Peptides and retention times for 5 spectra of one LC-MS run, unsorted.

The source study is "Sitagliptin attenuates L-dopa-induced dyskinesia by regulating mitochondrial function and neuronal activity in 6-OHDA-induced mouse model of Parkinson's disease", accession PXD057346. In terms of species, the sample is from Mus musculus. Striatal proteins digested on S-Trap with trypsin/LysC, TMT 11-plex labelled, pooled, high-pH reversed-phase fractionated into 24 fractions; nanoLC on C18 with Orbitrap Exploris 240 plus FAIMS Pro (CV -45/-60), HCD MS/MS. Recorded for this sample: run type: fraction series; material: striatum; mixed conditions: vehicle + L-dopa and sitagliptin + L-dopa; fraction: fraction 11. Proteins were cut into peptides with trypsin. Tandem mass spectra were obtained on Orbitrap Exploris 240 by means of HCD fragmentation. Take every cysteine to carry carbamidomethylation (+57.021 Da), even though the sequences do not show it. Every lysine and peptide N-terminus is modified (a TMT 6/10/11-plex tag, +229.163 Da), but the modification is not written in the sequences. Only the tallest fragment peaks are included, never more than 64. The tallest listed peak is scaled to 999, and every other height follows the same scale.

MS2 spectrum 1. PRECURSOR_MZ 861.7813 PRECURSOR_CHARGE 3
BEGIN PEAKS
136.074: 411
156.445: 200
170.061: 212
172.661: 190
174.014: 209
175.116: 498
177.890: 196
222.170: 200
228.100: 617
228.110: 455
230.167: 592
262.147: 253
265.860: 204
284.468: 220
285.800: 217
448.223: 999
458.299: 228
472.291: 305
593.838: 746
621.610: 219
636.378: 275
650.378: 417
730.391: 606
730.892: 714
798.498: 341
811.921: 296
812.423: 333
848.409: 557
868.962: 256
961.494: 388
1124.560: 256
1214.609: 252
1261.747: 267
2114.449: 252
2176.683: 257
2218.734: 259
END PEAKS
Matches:
- IEKNNELCYLATIDWSR: secure
Peak assignments: 175.116 is y1; 262.147 is y2; 448.223 is y3; 848.409 is y7; 961.494 is y8; 1124.560 is y9; 472.291 is b2; 593.838 is b6²⁺; 650.378 is b7²⁺; 730.391 is b8²⁺; 811.921 is b9²⁺; 136.074 is immonium Y; 230.167 is tag ion; 730.892 is b8²⁺ isotope; 812.423 is b9²⁺ isotope
RT: 87.0 min

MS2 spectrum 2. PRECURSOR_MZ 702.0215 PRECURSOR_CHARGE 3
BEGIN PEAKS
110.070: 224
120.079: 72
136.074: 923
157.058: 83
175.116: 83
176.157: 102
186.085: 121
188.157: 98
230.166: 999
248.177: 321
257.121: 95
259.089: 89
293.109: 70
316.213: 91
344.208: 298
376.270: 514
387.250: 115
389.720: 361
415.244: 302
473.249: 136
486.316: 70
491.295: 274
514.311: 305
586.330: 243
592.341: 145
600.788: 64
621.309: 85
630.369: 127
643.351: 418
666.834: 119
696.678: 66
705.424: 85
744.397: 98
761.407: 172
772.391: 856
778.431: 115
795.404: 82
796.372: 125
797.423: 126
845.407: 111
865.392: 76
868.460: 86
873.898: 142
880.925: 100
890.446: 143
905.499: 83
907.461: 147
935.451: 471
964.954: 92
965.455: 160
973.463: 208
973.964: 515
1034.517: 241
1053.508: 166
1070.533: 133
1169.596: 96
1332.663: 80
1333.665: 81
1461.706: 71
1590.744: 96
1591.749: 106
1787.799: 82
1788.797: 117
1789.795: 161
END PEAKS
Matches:
- NAVEEYVYEMRDK: secure
Peak assignments: 376.270 is y1; 491.295 is y2; 778.431 is y4; 389.720 is y4²⁺; 1070.533 is y6; 1169.596 is y7; 1332.663 is y8; 666.834 is y8²⁺; 1461.706 is y9; 1590.744 is y10; 845.407 is y11²⁺; 880.925 is y12²⁺; 344.208 is b1; 415.244 is b2; 514.311 is b3; 643.351 is b4; 772.391 is b5; 935.451 is b6; 1034.517 is b7; 630.369 is y3-NH3; 761.407 is y4-NH3; 890.446 is y5-NH3; 1053.508 is y6-NH3; 316.213 is a1; 387.250 is a2; 486.316 is a3; 744.397 is a5; 907.461 is a6; 259.089 is int. EE; 293.109 is int. EY; 136.074 is immonium Y; 230.166 is tag ion; 1333.665 is y8 isotope; 1591.749 is y10 isotope
RT: 65.3 min

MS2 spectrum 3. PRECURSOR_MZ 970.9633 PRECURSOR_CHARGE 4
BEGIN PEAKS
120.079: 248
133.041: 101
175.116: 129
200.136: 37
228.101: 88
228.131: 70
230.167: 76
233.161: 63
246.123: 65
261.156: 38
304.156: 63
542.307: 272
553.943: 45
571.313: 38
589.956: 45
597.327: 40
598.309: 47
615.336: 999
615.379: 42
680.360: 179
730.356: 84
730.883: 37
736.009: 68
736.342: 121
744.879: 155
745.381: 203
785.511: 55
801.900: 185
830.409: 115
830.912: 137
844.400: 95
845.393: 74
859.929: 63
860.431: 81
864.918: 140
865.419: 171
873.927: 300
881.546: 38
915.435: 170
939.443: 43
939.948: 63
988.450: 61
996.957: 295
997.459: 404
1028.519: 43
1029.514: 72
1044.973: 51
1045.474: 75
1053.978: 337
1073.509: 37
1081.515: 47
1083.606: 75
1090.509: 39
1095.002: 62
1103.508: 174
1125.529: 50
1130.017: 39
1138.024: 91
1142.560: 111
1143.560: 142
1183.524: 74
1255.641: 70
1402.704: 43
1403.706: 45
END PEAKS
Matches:
- FFKSDFEENGSMDNVCLFLNLANDPTIER: secure
Peak assignments: 175.116 is y1; 304.156 is y2; 615.336 is y5; 730.356 is y6; 844.400 is y7; 915.435 is y8; 1028.519 is y9; 1142.560 is y10; 1255.641 is y11; 1402.704 is y12; 881.546 is b3; 1083.606 is b5; 542.307 is b5²⁺; 680.360 is b7²⁺; 744.879 is b8²⁺; 801.900 is b9²⁺; 830.409 is b10²⁺; 873.927 is b11²⁺; 939.443 is b12²⁺; 996.957 is b13²⁺; 1053.978 is b14²⁺; 1103.508 is b15²⁺; 1183.524 is b16²⁺; 597.327 is y5-H2O; 598.309 is y5-NH3; 1125.529 is y10-NH3; 864.918 is b11-H2O²⁺; 865.419 is b11-NH3²⁺; 988.450 is b13-NH3²⁺; 1044.973 is b14-H2O²⁺; 1045.474 is b14-NH3²⁺; 1095.002 is b15-NH3²⁺; 200.136 is int. LN-CO; 228.131 is int. LN; 233.161 is int. LF-CO; 261.156 is int. LF; 120.079 is immonium F; 133.041 is immonium C(cam); 230.167 is tag ion; 745.381 is b8²⁺ isotope; 830.912 is b10²⁺ isotope; 939.948 is b12²⁺ isotope; 997.459 is b13²⁺ isotope; 1143.560 is y10 isotope; 1403.706 is y12 isotope
RT: 115.2 min

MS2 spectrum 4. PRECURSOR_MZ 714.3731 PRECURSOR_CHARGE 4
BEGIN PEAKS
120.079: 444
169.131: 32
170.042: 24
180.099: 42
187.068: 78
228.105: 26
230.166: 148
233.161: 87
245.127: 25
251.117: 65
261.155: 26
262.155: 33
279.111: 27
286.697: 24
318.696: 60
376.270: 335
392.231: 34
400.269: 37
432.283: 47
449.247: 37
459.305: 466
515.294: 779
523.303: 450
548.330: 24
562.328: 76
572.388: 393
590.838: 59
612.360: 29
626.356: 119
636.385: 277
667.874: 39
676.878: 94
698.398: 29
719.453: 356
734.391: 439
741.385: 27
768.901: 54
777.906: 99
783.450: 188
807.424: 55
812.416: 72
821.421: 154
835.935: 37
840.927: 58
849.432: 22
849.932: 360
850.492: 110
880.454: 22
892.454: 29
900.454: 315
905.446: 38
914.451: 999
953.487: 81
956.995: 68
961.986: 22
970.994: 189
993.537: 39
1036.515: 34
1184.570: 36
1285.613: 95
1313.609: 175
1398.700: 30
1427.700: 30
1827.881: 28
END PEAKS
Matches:
- GLDPERIIGATDSSGELMFLM(ox)K: secure
Peak assignments: 376.270 is y1; 523.303 is y2; 262.155 is y2²⁺; 636.385 is y3; 318.696 is y3²⁺; 783.450 is y4; 392.231 is y4²⁺; 400.269 is b2; 515.294 is b3; 741.385 is b5; 449.247 is b6²⁺; 562.328 is b8²⁺; 590.838 is b9²⁺; 626.356 is b10²⁺; 676.878 is b11²⁺; 734.391 is b12²⁺; 777.906 is b13²⁺; 821.421 is b14²⁺; 849.932 is b15²⁺; 914.451 is b16²⁺; 970.994 is b17²⁺; 1036.515 is b18²⁺; 459.305 is y2-CH4SO; 572.388 is y3-CH4SO; 286.697 is y3-CH4SO²⁺; 719.453 is y4-CH4SO; 850.492 is y5-CH4SO; 1827.881 is y15-NH3; 880.454 is b6-NH3; 993.537 is b7-NH3; 667.874 is b11-H2O²⁺; 768.901 is b13-H2O²⁺; 812.416 is b14-H2O²⁺; 840.927 is b15-H2O²⁺; 905.446 is b16-H2O²⁺; 961.986 is b17-H2O²⁺; 187.068 is int. GE; 233.161 is int. FL-CO; 245.127 is int. LM; 251.117 is int. MF-CO; 261.155 is int. FL; 279.111 is int. MF; 120.079 is immonium F; 230.166 is tag ion
RT: 103.3 min

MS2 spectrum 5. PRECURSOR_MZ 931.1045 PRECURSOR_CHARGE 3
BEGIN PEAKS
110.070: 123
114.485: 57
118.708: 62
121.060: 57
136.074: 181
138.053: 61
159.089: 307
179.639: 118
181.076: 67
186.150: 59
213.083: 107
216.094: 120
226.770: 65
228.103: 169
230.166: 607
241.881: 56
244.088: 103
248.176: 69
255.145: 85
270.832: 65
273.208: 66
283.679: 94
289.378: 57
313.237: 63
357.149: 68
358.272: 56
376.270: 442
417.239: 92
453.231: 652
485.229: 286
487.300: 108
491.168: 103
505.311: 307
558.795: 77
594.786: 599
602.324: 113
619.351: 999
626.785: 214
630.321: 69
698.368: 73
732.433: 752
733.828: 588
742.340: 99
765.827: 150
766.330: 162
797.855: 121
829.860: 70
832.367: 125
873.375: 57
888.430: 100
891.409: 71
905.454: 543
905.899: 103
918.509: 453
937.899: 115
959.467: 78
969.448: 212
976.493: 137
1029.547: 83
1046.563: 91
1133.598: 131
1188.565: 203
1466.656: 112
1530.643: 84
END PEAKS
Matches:
- RYTM(ox)GDAPDYDQSQWLNEK: secure
Peak assignments: 376.270 is y1; 505.311 is y2; 619.351 is y3; 732.433 is y4; 918.509 is y5; 1046.563 is y6; 1133.598 is y7; 969.448 is b6; 485.229 is b6²⁺; 626.785 is b9²⁺; 1530.643 is b11; 765.827 is b11²⁺; 829.860 is b12²⁺; 873.375 is b13²⁺; 487.300 is y2-H2O; 602.324 is y3-NH3; 1029.547 is y6-NH3; 558.795 is y7-NH3²⁺; 905.454 is b6-CH4SO; 976.493 is b7-CH4SO; 1188.565 is b9-CH4SO; 1466.656 is b11-CH4SO; 358.272 is a1; 213.083 is int. PD; 216.094 is int. QS; 244.088 is int. DQ; 491.168 is int. PDYD; 136.074 is immonium Y; 159.089 is immonium W; 230.166 is tag ion; 766.330 is b11²⁺ isotope
RT: 57.4 min